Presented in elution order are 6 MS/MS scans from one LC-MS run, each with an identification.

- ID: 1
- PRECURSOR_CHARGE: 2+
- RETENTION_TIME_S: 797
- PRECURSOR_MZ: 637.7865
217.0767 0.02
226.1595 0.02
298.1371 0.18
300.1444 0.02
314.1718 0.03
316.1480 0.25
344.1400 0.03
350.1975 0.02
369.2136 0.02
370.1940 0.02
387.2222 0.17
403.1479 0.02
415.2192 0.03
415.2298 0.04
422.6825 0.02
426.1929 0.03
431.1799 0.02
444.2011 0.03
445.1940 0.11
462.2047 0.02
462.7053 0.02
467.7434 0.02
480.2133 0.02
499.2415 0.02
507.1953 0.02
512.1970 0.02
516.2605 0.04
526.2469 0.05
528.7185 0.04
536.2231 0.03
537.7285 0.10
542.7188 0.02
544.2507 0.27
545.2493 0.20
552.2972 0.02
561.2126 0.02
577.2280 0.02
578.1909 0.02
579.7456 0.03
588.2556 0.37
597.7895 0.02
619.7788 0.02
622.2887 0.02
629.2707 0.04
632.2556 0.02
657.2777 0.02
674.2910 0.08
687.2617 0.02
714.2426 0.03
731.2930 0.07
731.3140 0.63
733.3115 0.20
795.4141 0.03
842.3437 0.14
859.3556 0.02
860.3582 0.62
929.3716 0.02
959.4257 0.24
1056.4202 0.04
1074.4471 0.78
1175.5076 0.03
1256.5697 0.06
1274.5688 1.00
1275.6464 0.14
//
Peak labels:
444.20: y3 +C(cam)HK
545.25: y4 +T
674.29: y5 +E
731.31: y6 +G
860.36: y7 +E
959.43: y8 +V
480.21: y8^2
1074.45: y9 +D
537.73: y9^2
1175.51: y10 +T
588.26: y10^2
316.15: b3 +VTD
415.22: b4 +V
544.25: b5 +E
426.19: y3-H2O
657.28: y5-NH3
842.34: y7-H2O
528.72: y9-H2O^2
579.75: y10-NH3^2
298.14: b3-H2O
526.25: b5-H2O
387.22: a4
629.27: precursor-NH3^2
1274.57: precursor
445.19: int. TDVE
Assignment: VTDVEGETC(cam)HK
Confidence: confident, 99%
Not ruled out: n/a

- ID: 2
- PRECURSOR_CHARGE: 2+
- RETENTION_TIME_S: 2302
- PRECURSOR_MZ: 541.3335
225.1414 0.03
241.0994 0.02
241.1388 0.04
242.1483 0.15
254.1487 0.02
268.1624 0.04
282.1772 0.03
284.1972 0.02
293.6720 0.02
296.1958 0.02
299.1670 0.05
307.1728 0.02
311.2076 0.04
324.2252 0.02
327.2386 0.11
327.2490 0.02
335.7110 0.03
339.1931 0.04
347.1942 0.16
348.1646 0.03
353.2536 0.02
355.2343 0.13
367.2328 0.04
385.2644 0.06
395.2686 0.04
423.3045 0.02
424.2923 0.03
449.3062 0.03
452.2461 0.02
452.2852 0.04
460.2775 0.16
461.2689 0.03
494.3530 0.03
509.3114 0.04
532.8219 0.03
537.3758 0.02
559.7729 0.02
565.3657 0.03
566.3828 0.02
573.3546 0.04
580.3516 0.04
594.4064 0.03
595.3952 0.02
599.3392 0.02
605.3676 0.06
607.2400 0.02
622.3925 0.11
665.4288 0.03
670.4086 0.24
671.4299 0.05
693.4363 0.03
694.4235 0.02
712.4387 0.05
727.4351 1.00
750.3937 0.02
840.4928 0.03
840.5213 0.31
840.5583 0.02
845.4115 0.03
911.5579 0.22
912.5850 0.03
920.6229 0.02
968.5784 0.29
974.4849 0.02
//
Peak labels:
347.19: y3 +AEK
460.28: y4 +L
670.41: y6 +PL
335.71: y6^2
727.44: y7 +G
840.52: y8 +L
911.56: y9 +A
968.58: y10 +G
242.15: b3 +LGA
355.23: b4 +L
509.31: b6 +GP
622.39: b7 +L
327.24: a4
532.82: precursor-NH3^2
395.27: int. PLLA
Assignment: LGALGPLLAEK
Confidence: confident, 99%
Not ruled out: n/a

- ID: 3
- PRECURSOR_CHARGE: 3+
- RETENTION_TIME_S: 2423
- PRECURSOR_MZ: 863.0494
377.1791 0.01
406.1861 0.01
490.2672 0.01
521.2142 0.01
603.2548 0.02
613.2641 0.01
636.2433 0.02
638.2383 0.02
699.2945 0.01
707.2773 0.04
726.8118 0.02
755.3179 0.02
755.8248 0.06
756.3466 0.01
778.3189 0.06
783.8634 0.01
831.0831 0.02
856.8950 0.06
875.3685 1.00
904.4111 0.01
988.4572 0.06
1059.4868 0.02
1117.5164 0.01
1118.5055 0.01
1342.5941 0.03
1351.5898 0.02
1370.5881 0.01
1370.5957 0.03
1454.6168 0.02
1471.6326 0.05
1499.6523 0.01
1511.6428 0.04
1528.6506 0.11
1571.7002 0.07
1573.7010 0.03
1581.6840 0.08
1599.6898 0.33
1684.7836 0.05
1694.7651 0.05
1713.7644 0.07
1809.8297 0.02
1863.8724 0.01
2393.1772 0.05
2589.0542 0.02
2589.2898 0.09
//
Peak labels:
406.19: y3 +AC(cam)R
521.21: y4 +D
636.24: y5 +D
707.28: y6 +A
778.32: y7 +A
875.37: y8 +P
988.46: y9 +I
1059.49: y10 +A
1370.59: b12
1471.63: b13 +T
1528.65: b14 +G
1599.69: b15 +A
856.90: b16^2 +I
1809.83: b17 +P
603.25: b11-H2O^2
755.82: b14-H2O^2
1581.68: b15-H2O
1694.77: b16-H2O
1342.59: a12
1571.70: a15
377.18: int. GFTA
Assignment: C(cam)YDSLAHGFTAFTGAIPAADDAC(cam)R
Confidence: fairly confident, 90%
Not ruled out: n/a

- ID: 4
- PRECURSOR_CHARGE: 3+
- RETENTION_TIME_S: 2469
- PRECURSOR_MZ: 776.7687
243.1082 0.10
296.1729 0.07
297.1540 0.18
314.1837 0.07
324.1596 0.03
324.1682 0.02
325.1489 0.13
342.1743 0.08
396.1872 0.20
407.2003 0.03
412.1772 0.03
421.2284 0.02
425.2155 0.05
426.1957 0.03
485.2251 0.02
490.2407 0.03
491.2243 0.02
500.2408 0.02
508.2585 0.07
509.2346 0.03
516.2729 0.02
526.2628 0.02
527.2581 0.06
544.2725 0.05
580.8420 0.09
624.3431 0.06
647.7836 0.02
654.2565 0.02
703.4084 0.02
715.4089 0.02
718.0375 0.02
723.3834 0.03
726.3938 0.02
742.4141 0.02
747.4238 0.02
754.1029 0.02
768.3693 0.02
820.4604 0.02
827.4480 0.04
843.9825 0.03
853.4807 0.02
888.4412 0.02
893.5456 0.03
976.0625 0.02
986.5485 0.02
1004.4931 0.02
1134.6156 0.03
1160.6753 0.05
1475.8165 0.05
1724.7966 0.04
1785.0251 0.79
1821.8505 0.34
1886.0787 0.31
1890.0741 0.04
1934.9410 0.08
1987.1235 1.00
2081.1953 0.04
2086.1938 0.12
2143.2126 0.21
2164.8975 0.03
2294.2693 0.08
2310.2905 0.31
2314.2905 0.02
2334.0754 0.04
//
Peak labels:
723.38: y7
1160.68: y11
580.84: y11^2
1475.82: y14 +SID
1785.03: y17 +PLV
1886.08: y18 +T
1987.12: y19 +T
2086.19: y20 +V
2143.21: y21 +G
243.11: b3 +ANG
342.17: b4 +V
544.27: b6 +TT
853.48: b9 +PLV
324.17: b4-H2O
325.15: b4-NH3
425.22: b5-H2O
426.20: b5-NH3
526.26: b6-H2O
314.18: a4
Assignment: ANGVTTPLVSIDPVKITGGVAYR
Confidence: fairly confident, 90%
Not ruled out: n/a

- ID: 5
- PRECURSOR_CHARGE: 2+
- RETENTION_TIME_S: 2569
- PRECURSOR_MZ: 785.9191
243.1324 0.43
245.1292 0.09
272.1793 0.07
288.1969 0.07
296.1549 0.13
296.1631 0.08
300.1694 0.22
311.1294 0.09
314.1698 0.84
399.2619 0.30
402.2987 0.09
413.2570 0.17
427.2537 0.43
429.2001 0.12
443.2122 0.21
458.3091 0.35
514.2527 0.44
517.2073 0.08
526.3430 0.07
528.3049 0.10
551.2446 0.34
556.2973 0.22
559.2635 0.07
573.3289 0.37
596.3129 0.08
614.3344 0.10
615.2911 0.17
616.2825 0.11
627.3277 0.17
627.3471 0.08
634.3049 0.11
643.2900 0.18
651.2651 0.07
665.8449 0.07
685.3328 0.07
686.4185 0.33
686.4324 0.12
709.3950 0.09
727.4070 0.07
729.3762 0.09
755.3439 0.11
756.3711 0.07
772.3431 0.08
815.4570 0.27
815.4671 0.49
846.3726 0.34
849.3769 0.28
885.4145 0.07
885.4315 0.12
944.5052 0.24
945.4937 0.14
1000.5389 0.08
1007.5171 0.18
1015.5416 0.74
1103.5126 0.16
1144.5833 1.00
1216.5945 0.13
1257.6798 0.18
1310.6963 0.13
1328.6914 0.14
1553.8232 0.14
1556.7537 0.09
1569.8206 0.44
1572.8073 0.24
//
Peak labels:
458.31: y4
573.33: y5 +D
686.42: y6 +L
815.47: y7 +E
944.51: y8 +E
1015.54: y9 +A
1144.58: y10 +E
1257.68: y11 +I
1328.69: y12 +A
729.38: y13^2 +E
243.13: b2 +LE
314.17: b3 +A
427.25: b4 +I
556.30: b5 +E
627.33: b6 +A
756.37: b7 +E
885.41: b8 +E
1310.70: y12-H2O
296.16: b3-H2O
399.26: a4
528.30: a5
443.21: int. EAIE
Assignment: LEAIEAEELDGLLR
Confidence: confident, 99%
Not ruled out: n/a

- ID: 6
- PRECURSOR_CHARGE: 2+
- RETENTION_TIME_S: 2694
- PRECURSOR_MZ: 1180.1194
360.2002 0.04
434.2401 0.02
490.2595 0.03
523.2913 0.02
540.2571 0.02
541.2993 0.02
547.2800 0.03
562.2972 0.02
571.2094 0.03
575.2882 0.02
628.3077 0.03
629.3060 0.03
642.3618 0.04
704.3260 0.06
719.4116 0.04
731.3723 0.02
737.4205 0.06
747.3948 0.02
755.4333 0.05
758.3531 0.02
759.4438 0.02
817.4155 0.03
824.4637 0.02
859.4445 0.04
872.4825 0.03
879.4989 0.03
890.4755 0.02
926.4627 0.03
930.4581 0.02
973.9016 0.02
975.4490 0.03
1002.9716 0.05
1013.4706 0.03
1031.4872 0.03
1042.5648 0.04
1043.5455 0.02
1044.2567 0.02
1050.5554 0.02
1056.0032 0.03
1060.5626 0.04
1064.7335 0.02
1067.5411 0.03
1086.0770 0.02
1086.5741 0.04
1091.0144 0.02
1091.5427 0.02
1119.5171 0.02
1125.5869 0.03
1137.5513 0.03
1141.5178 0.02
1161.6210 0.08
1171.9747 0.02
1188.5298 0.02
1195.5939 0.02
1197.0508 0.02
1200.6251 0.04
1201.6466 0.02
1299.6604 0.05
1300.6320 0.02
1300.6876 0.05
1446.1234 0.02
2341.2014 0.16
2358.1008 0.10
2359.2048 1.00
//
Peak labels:
360.20: y3 +GQR
575.29: y5 +TN
704.33: y6 +E
817.42: y7 +I
1299.66: y12
859.44: y16^2
1086.08: y21^2
541.30: b6
755.43: b8 +TL
1060.56: b11 +SAF
1161.62: b12 +T
523.29: b6-H2O
737.42: b8-H2O
824.46: b9-H2O
1042.56: b11-H2O
1200.63: b13-H2O
1086.57: y21^2 iso1
Assignment: STPIAATLSAFTGPVQIETNGQR
Confidence: fairly confident, 90%
Not ruled out: n/a

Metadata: Biological source: Caulobacter vibrioides NA1000. Experimental condition: strain: NA1000; material: whole cells. The digestion used trypsin. Measurements were performed with timsTOF Pro as the instrument.